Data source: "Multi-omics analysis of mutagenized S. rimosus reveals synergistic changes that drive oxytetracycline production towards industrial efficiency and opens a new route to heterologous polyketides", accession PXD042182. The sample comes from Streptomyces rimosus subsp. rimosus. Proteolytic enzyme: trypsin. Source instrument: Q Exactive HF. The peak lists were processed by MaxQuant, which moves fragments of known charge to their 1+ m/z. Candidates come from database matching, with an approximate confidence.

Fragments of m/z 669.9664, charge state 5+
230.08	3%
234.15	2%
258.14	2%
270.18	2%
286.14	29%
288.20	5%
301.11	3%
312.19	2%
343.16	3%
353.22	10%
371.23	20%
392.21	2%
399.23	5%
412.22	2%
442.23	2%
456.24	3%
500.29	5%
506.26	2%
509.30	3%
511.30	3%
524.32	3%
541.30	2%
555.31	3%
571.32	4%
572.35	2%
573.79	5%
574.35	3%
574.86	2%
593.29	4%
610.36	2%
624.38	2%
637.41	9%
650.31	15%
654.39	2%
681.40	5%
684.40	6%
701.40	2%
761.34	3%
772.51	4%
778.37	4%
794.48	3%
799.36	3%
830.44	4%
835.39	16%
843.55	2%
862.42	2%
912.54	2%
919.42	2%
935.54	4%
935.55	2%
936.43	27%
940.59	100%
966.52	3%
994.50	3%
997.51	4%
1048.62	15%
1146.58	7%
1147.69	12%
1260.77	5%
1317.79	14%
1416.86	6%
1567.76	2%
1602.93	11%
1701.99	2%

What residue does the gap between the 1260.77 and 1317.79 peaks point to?
The match is glycine (G): gap 57.02, residue mass 57.02.

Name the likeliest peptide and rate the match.
KPIGQLPSGGLVLGVADVVVANDPITGQGSNSASK
Confidence: near certain, 99%
Other possibilities: none found

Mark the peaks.
234.15 = y2 +SK; 392.21 = y4 +SA; 506.26 = y5 +N; 593.29 = y6 +S; 650.31 = y7 +G; 778.37 = y8 +Q; 835.39 = y9 +G; 936.43 = y10 +T; 1146.58 = y12 +PI; 573.79 = y12^2+; 524.32 = b5; 637.41 = b6 +L; 935.54 = b10; 1048.62 = b11 +L; 1147.69 = b12 +V; 574.35 = b12^2+; 1260.77 = b13 +L; 1317.79 = b14 +G; 1416.86 = b15 +V; 1602.93 = b17 +AD; 1701.99 = b18 +V; 761.34 = y8-17; 919.42 = y10-17; 270.18 = int(GLV); 286.14 = int(VAD); 301.11 = int(AND); 312.19 = int(PIT); 343.16 = int(GVAD); 412.22 = int(PSGGL)

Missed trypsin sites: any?
No missed sites.

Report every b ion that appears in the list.
b5, b6, b10, b11, b12, b13, b14, b15, b17 and b18.